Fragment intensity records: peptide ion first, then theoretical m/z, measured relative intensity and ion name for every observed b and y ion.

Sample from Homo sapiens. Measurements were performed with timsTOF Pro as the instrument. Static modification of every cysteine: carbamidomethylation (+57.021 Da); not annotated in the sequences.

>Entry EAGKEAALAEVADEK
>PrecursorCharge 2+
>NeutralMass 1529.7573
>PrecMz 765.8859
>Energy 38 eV
Peak m/z | Height | Ion
----- | ----- | -----
386.203 | 91 | b_4
391.182 | 68 | y_3
462.219 | 75 | y_4
515.246 | 86 | b_5
586.283 | 23 | b_6
657.320 | 91 | b_7
690.330 | 9 | y_6
770.404 | 100 | b_8
874.452 | 61 | y_8
945.489 | 35 | y_9

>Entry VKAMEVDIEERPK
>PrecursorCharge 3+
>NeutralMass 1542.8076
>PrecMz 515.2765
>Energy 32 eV
Peak m/z | Height | Ion
----- | ----- | -----
329.680 | 18 | y_5++
400.267 | 40 | y_3
529.309 | 76 | y_4
559.291 | 28 | b_5
623.311 | 51 | y_10++
658.352 | 100 | y_5
658.359 | 28 | b_6
771.436 | 32 | y_6
886.463 | 22 | y_7
886.470 | 18 | b_8
985.531 | 53 | y_8
1114.574 | 41 | y_9

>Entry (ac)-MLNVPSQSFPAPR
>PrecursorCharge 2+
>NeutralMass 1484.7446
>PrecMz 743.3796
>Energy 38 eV
Peak m/z | Height | Ion
----- | ----- | -----
287.142 | 7 | b_2
401.185 | 34 | b_3
440.262 | 36 | y_4
500.254 | 17 | b_4
674.362 | 17 | y_6
802.421 | 33 | y_7
889.453 | 32 | y_8
986.505 | 100 | y_9
1085.574 | 32 | y_10

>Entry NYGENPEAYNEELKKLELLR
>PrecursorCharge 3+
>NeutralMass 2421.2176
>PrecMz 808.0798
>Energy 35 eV
Peak m/z | Height | Ion
----- | ----- | -----
464.178 | 77 | b_4
578.221 | 29 | b_5
675.273 | 77 | b_6
692.912 | 85 | y_11++
809.962 | 19 | y_13++
874.483 | 46 | y_14++
923.009 | 100 | y_15++
980.031 | 88 | y_16++
1044.552 | 34 | y_17++
1073.063 | 95 | y_18++

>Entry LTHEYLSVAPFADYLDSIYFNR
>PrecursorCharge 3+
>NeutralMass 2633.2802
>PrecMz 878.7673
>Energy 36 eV
Peak m/z | Height | Ion
----- | ----- | -----
289.162 | 45 | y_2
481.241 | 52 | b_4
507.766 | 86 | b_9++
595.796 | 45 | y_9++
599.294 | 72 | y_4
644.304 | 8 | b_5
653.309 | 54 | y_10++
712.378 | 46 | y_5
722.859 | 37 | b_13++
757.388 | 64 | b_6
799.410 | 81 | y_6
804.391 | 84 | b_14++
810.888 | 100 | y_13++
914.437 | 82 | y_7
943.488 | 26 | b_8
961.962 | 70 | b_17++
995.999 | 88 | y_17++
1014.525 | 78 | b_9
1027.521 | 55 | y_8
1111.578 | 71 | b_10
1190.584 | 14 | y_9
1258.647 | 64 | b_11
1329.684 | 27 | b_12
1444.711 | 25 | b_13
1523.717 | 15 | y_12